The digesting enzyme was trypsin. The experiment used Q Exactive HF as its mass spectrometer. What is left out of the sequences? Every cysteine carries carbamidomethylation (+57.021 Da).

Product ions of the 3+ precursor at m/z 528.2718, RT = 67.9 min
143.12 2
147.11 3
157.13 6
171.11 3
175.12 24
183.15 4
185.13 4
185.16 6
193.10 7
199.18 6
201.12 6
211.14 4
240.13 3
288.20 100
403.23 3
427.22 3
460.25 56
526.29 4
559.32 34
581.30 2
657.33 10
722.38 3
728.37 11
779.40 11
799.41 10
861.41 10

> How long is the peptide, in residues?
14 residues long.

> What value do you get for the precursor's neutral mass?
Result 1581.794 Da; calc: (m/z − 1.00728) × 3.

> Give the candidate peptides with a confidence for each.
VPLSEMFGYVGDLR
Confidence in the match: near certain

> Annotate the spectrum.
m/z 175.12: y1
m/z 288.20: y2
m/z 403.23: y3
m/z 460.25: y4
m/z 559.32: y5
m/z 722.38: y6
m/z 779.40: y7
m/z 526.29: b5
m/z 657.33: b6
m/z 861.41: b8
m/z 183.15: internal PL-CO
m/z 201.12: internal LS
m/z 211.14: internal PL
m/z 427.22: internal PLSE

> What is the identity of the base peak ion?
The peak at m/z 288.20 comes from y2, that is, the last 2 residues (LR), charge 1+.

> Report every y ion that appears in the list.
y1, y2, y3, y4, y5, y6 and y7.